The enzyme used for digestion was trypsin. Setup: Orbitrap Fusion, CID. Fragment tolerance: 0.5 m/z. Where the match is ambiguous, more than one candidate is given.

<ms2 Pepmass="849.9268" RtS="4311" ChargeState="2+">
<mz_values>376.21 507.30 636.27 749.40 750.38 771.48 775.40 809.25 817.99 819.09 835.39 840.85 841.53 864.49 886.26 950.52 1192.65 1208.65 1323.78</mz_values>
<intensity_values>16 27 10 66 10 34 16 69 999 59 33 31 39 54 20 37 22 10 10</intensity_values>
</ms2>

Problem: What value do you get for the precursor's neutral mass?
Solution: (m/z − 1.00728) × 2 = 1697.839 Da.

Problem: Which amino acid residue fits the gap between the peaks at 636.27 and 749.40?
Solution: The gap equals 113.13 and corresponds to leucine or isoleucine (L/I), which has a residue mass of 113.08.

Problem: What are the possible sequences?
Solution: {"(+229.16)-NM(+15.99)QTDDLEMK(+229.16)": "secure"}

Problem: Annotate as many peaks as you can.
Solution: 376.21 y1 | 507.30 y2 | 636.27 y3 | 749.40 y4 | 864.49 y5 | 1208.65 y8 | 835.39 b5 | 950.52 b6 | 1192.65 b8 | 840.85 precursor-H2O 2+ | 750.38 y4 13C

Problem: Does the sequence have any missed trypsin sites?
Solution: Zero.